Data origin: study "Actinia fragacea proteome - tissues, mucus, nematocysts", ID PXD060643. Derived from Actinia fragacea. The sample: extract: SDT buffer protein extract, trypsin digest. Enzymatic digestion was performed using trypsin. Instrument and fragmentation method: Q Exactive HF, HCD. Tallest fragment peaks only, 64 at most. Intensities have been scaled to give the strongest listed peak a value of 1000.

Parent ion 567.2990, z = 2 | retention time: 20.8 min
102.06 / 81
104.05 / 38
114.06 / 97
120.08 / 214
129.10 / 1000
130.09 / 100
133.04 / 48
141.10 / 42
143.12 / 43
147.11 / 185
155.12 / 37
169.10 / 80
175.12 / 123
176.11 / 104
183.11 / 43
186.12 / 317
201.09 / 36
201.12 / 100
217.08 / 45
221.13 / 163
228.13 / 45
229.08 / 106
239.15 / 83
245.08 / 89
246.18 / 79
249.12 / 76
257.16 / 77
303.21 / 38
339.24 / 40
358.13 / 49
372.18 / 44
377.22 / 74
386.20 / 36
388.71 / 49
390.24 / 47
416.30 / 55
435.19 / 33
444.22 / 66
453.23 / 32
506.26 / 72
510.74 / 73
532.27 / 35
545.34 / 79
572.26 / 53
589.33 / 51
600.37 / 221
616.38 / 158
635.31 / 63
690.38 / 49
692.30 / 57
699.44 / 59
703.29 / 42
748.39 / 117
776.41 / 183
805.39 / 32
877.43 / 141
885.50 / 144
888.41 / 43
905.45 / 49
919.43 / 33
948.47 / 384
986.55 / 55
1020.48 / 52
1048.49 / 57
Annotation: [(102.06, "imm(E)"), (104.05, "imm(M)"), (129.10, "y1-H2O+"), (130.09, "y1-NH3+"), (147.11, "y1+"), (169.10, "b2-NH3+"), (186.12, "b2+"), (239.15, "b3-H2O+"), (246.18, "y2+"), (257.16, "b3+"), (372.18, "internal ELE"), (377.22, "y3+"), (386.20, "b4+"), (506.26, "y4+"), (635.31, "y5+"), (748.39, "y6+"), (877.43, "y7+"), (888.41, "b8+"), (948.47, "y8+")]
Ranked matches: {"GKAELEEMVK": "99%"}
Modifications: none; Chemical formula: C48H84N12O17S; Monoisotopic mass: 1132.5798 Da; Mass error: +3.2 ppm; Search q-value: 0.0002; Source protein: Adenylate kinase (LOC116301898, A0A6P8IJK9); Protein positions: 22-31